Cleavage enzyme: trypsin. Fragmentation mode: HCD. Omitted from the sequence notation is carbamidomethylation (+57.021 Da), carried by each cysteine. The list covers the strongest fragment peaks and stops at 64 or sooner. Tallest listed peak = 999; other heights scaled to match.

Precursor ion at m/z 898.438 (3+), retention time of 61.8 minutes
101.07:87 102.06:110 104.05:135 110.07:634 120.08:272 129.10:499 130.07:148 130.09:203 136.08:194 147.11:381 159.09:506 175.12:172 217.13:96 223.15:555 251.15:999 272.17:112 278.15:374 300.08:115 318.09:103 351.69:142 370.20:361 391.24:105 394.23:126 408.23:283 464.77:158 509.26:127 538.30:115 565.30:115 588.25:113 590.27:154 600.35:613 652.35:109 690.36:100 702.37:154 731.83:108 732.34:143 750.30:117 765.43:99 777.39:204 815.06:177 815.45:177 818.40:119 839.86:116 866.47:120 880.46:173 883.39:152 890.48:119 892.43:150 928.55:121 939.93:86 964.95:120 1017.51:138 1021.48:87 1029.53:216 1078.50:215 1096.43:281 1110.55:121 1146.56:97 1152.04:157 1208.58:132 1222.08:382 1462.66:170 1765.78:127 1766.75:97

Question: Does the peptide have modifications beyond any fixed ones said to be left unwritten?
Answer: None.

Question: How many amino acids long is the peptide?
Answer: 24 residues in total.

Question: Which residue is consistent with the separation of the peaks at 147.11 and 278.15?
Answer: The interval measures 131.04 and matches methionine (M), residue mass 131.04.

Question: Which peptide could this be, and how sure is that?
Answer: HLHSLNLLSSEGGSDEHDINFLMK
ID confidence: firm

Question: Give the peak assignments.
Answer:
- 102.06: E immonium
- 104.05: M immonium
- 110.07: H immonium
- 120.08: F immonium
- 129.10: y1-H2O
- 130.09: y1-NH3
- 147.11: y1
- 223.15: a2
- 251.15: b2
- 278.15: y2
- 351.69: b6^2
- 370.20: b3-H2O
- 391.24: y3
- 408.23: b7^2
- 464.77: b8^2
- 509.26: y8^2
- 538.30: y4
- 652.35: y5
- 702.37: b6
- 731.83: y13^2
- 732.34: y13^2 isotope
- 765.43: y6
- 815.06: y22^3
- 815.45: b7
- 839.86: y15^2
- 880.46: y7
- 883.39: y16^2
- 892.43: parent-H2O^3
- 928.55: b8
- 939.93: y17^2
- 964.95: b18^2
- 1017.51: y8
- 1021.48: b19^2
- 1078.50: b20^2
- 1146.56: y9
- 1152.04: b21^2
- 1208.58: b22^2
- 1222.08: y22^2
- 1462.66: y13
- 1765.78: y16